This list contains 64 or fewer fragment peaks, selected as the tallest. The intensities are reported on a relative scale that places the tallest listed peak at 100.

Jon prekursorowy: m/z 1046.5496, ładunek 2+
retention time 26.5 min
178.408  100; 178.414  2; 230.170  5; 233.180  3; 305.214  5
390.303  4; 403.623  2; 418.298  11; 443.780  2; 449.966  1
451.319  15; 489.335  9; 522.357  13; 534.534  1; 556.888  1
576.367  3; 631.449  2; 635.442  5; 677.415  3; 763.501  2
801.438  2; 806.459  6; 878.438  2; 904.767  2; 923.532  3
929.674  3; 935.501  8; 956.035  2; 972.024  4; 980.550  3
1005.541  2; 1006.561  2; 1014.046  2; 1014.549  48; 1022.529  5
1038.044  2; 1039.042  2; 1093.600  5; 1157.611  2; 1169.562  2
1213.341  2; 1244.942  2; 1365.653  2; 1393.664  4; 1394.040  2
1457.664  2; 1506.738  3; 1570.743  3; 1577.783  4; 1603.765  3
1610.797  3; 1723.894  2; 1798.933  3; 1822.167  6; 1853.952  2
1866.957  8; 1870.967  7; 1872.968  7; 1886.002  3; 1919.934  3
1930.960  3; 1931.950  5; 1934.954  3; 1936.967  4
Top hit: [+304.2071]-LASTEESM[+15.9949]C[+57.0215]QLAK[+304.2071] (secure)
Mods: a TMTpro tag on the N-terminus, oxidation on M8, carbamidomethylation on C9 and a TMTpro tag on K13
Elemental formula: C75[13C]14H152N18[15N]4O30S2
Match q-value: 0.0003
Taxon: Homo sapiens
Observed mass: 2091.085 Da
Order not shown by the fragments: none
Ions assigned: 305.214: whole tag; 390.303: a1; 418.298: b1; 451.319: y1; 489.335: b2; 522.357: y2; 576.367: b3; 635.442: y3; 677.415: b4; 763.501: y4; 806.459: b5; 923.532: y5; 935.501: b6; 1006.561: y6-CH4SO; 1014.549: parent-CH4SO²⁺; 1022.529: b7; 1038.044: parent-NH3²⁺; 1093.600: y7-CH4SO; 1169.562: b8; 1393.664: b10-CH4SO; 1457.664: b10; 1506.738: b11-CH4SO; 1570.743: b11; 1577.783: b12-CH4SO; 1603.765: y11; 1610.797: y12-CH4SO

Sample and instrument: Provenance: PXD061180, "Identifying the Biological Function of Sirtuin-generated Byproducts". The specimen is from Homo sapiens. The sample: strain: HCT116; material: cell lysate; extract: soluble fraction after 48-58 °C heat gradient; multiplexed treatments: water control, O-acetyl-ADP-ribose, ADP-ribose, nicotinamide, NAD, AMP (1 mM each). Protein digestion was performed with trypsin. Instrument: Orbitrap Fusion Lumos; fragmentation: HCD.